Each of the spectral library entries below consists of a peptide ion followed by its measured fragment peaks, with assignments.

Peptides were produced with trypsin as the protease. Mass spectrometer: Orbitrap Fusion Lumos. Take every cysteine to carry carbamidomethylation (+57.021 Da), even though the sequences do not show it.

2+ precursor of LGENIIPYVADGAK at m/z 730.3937
102.055, 3% [immonium E]
120.081, 3%
129.102, 2% [y1-H2O]
147.113, 2% [y1]
171.113, 7% [b2]
183.112, 3%
187.071, 3% [internal GE]
200.139, 6% [y2-H2O]
201.123, 3% [y2-NH3]
226.082, 2% [internal EN-H2O]
227.175, 2% [internal II]
228.134, 5% [internal NI]
229.117, 2%
233.128, 3% [internal PY-CO]
239.174, 2%
244.092, 6% [internal EN]
261.123, 7% [internal PY]
275.171, 9% [y3]
300.155, 5% [b3]
301.114, 10% [internal GEN]
341.218, 3% [internal NII]
357.176, 4% [internal ENI]
360.191, 8% [internal PYV]
368.216, 3%
369.176, 9%
386.203, 8% [a4]
390.197, 8% [y4]
397.171, 7% [b4-NH3]
414.198, 20% [b4]
431.228, 4% [internal PYVA]
454.266, 2%
461.235, 13% [y5]
464.251, 2%
482.260, 20%
492.239, 3%
499.286, 14% [a5]
501.267, 6%
510.255, 10% [b5-NH3]
527.282, 16% [b5]
543.288, 2%
546.254, 12% [internal PYVAD]
560.303, 9% [y6]
595.343, 7%
603.279, 2% [internal PYVADG]
615.308, 2%
623.335, 2% [b6-NH3]
632.306, 2%
646.323, 2%
659.335, 4%
674.313, 6%
692.324, 2%
723.367, 4% [y7]
787.396, 2%
802.414, 4% [y8-H2O]
816.430, 2%
820.418, 100% [y8]
887.463, 2%
915.488, 2% [y9-H2O]
933.503, 36% [y9]
988.510, 2%
1046.586, 5% [y10]
1085.567, 3%
1160.627, 5% [y11]
1346.684, 2% [y13]
Estimated probability: 99%

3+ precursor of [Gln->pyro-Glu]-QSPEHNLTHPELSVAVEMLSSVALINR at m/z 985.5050
110.071, 17% [immonium H]
147.113, 9%
159.091, 9%
175.119, 14% [y1]
183.113, 8% [internal LS-H2O]
199.108, 15% [internal PE-CO]
201.123, 27% [internal LS]
227.102, 21% [internal PE]
227.175, 8% [internal LI]
228.134, 11% [internal NL]
229.118, 40% [internal VE]
245.129, 8%
258.144, 8% [internal SVA]
272.134, 14% [y2-NH3]
301.128, 8%
310.139, 8%
324.192, 8%
328.148, 9%
329.183, 8% [internal NLT]
340.188, 8% [internal PEL]
341.220, 8% [internal LIN]
342.202, 20%
347.227, 10%
350.134, 8%
409.208, 13%
411.179, 15%
414.213, 10%
429.195, 18%
510.256, 18%
528.262, 13%
534.229, 10% [a5]
562.224, 14% [b5]
586.369, 15% [y5]
656.357, 15%
674.372, 100%
676.266, 23% [b6]
738.388, 8%
772.468, 14% [y7]
773.451, 10%
789.352, 20% [b7]
859.498, 51% [y8]
872.389, 29% [b8-H2O]
890.397, 14% [b8]
901.496, 26%
972.584, 32% [y9]
999.464, 13% [a9]
1009.446, 17% [b9-H2O]
1014.585, 9%
1027.457, 46% [b9]
1103.622, 46% [y10]
1214.677, 15%
1225.554, 16% [a11]
1232.663, 36% [y11]
1253.551, 50% [b11]
1265.653, 25%
1331.733, 11% [y12]
1338.639, 11% [a12]
1366.636, 31% [b12]
1402.770, 23% [y13]
1435.658, 72% [b13-H2O]
1453.662, 34% [b13]
1524.740, 11%
1534.724, 32% [b14-H2O]
1623.773, 37% [b15]
Estimated probability: 99%

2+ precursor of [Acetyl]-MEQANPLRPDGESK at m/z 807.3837
101.071, 7% [immonium Q]
102.055, 14% [immonium E]
104.053, 7% [immonium M]
129.066, 8%
129.102, 11% [y1-H2O]
130.086, 6% [y1-NH3]
146.063, 14% [a1]
147.076, 7%
147.113, 14% [y1]
174.058, 24% [b1]
200.103, 5% [internal QA]
216.134, 6% [y2-H2O]
234.145, 36% [y2]
240.097, 29% [internal EQ-H2O]
258.108, 32% [internal EQ]
303.100, 23% [b2]
311.133, 5% [internal EQA-H2O]
314.146, 3% [internal QAN]
320.127, 15%
329.144, 5% [internal EQA]
367.243, 5% [internal PLR]
380.155, 4%
399.151, 6% [internal PDGE]
420.208, 19% [y4]
426.162, 4%
431.159, 29% [b3]
499.764, 8% [y9++]
502.196, 23% [b4]
579.326, 13% [internal PLRPD]
592.307, 4% [y11++]
614.274, 7% [y6-H2O]
632.288, 28% [y6]
693.363, 7%
703.341, 3%
764.404, 6%
765.389, 8%
788.387, 15% [y7]
870.429, 11%
879.414, 4%
892.464, 4%
901.469, 5% [y8]
950.463, 3%
954.480, 4% [a8]
980.510, 8% [y9-H2O]
981.505, 8% [y9-NH3]
982.474, 37% [b8]
998.524, 100% [y9]
1055.492, 4%
1095.547, 16% [y10-NH3]
1112.567, 55% [y10]
1165.584, 3% [y11-H2O]
1166.573, 7% [y11-NH3]
1183.603, 44% [y11]
1194.552, 27% [b10]
1294.617, 8%
1294.637, 14% [y12-NH3]
1311.663, 23% [y12]
1352.631, 10% [a12]
1380.620, 19% [b12]
1422.691, 7% [y13-H2O]
1440.702, 15% [y13]
1485.655, 5%
1595.734, 12%
1613.751, 62% [parent]
Estimated probability: 99%